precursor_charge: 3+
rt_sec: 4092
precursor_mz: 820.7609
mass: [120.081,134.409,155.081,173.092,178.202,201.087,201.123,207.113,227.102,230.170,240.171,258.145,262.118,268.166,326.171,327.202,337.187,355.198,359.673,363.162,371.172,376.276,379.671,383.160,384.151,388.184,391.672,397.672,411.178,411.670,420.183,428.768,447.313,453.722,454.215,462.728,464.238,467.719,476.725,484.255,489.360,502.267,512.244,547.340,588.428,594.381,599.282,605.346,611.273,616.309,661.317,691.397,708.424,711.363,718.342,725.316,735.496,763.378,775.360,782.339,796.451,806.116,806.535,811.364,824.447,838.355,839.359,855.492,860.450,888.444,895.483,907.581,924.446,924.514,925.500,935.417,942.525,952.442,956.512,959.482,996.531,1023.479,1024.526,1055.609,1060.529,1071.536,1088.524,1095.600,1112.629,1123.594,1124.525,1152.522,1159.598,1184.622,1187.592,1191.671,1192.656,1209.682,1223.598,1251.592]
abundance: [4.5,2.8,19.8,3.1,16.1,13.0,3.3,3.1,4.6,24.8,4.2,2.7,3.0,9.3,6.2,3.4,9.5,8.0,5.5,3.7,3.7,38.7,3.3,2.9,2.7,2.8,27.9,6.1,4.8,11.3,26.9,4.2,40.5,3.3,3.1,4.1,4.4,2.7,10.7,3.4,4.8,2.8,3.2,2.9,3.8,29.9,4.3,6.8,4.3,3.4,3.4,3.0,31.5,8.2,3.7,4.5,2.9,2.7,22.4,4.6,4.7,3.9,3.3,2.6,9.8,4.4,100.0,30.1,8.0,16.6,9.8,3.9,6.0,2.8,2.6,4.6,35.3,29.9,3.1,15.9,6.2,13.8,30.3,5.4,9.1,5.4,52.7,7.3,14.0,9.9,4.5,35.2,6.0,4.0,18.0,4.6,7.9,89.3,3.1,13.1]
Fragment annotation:
| m/z | ion |
|---|---|
| 376.28 | y1 |
| 447.31 | y2 |
| 594.38 | y3 |
| 708.42 | y4 |
| 855.49 | y5 |
| 942.53 | y6 |
| 1055.61 | y7 |
| 1112.63 | y8 |
| 1209.68 | y9 |
| 605.35 | y9++ |
| 925.50 | y16++ |
| 464.24 | b2 |
| 611.27 | b3 |
| 725.32 | b4 |
| 782.34 | b5 |
| 839.36 | b6 |
| 952.44 | b7 |
| 1023.48 | b8 |
| 1152.52 | b9 |
| 1251.59 | b10 |
| 691.40 | y4-NH3 |
| 924.51 | y6-H2O |
| 1095.60 | y8-NH3 |
| 1191.67 | y9-H2O |
| 1192.66 | y9-NH3 |
| 661.32 | b4-CH4SO |
| 718.34 | b5-CH4SO |
| 775.36 | b6-CH4SO |
| 888.44 | b7-CH4SO |
| 935.42 | b7-NH3 |
| 959.48 | b8-CH4SO |
| 1088.52 | b9-CH4SO |
| 1187.59 | b10-CH4SO |
| 811.36 | a6 |
| 924.45 | a7 |
| 1124.53 | a9 |
| 1223.60 | a10 |
| 155.08 | internal PG |
| 173.09 | internal AE-CO |
| 201.09 | internal AE |
| 201.12 | internal LS |
| 258.15 | internal GLS |
| 262.12 | internal FN |
| 268.17 | internal PGL |
| 326.17 | internal EVP |
| 355.20 | internal PGLS |
| 502.27 | internal PGLSF |
| 616.31 | internal PGLSFN |
| 120.08 | immonium F |
| 230.17 | tag ion |
Plausible peptides:
1. (+229.16)-SM(+15.99)M(+15.99)NGGLAEVPGLSFNFAK(+229.16) (confidence 0.99)
PTMs: a TMT 6/10/11-plex tag on the N-terminus, oxidation on M2, oxidation on M3 and a TMT 6/10/11-plex tag on K19 | Formula: C103[13C]8H176N24[15N]2O32S2 | Precursor error: +0.6 ppm | Share of listed intensity explained: 71% | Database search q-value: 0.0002 | From protein: Peroxisomal multifunctional enzyme type 2 (Hsd17b4, P51660) | Protein positions: 384-402 | Stretches of unproven order: S1-M2

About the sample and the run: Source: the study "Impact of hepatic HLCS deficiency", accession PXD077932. The sample under study is from Mus musculus. Sample conditions: run type: fraction series; material: liver; genotype: Hlcs floxed; time: 24 h fasted; tmt mix: eGFP-injected control and iCre-injected Hlcs liver knockout; fraction: 10. Proteolysis was carried out with trypsin. Tandem mass spectra were obtained on Orbitrap Fusion Lumos by means of HCD fragmentation.